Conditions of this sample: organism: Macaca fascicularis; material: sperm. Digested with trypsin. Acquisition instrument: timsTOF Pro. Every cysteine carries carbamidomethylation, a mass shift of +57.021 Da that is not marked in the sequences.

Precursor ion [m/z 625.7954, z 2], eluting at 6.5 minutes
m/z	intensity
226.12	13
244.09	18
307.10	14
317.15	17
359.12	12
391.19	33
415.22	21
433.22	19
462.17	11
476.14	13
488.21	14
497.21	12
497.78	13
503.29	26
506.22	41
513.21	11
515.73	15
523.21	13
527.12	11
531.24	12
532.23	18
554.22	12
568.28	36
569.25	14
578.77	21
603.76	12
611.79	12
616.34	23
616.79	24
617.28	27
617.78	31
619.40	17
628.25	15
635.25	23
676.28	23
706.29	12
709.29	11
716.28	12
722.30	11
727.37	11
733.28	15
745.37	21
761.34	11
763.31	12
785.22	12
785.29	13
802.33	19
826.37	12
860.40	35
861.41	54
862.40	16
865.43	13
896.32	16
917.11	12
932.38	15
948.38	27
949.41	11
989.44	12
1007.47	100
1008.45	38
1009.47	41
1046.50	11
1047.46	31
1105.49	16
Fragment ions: y6+ (616.34), y7+ (745.37), y8+ (860.40), y9+ (1007.47), y10++ (568.28), b3+ (391.19), b4+ (506.22), b5+ (635.25), b8+ (948.38), b9+ (1047.46), y7-H2O+ (727.37), y9-H2O+ (989.44), b2-H2O+ (226.12), b4-H2O+ (488.21), b7-H2O+ (802.33), prec-H2O++ (616.79), prec-NH3++ (617.28), prec-NH3++ isotope (617.78)
Best hit: DKFDENAQVGK
Posterior probability: 99%
Elemental formula: C53H83N15O20
Monoisotopic mass: 1249.5939 Da
Share of listed intensity explained: 41%
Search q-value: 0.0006
Observed mass: 1249.576 Da
Termini: one end was not made by the enzyme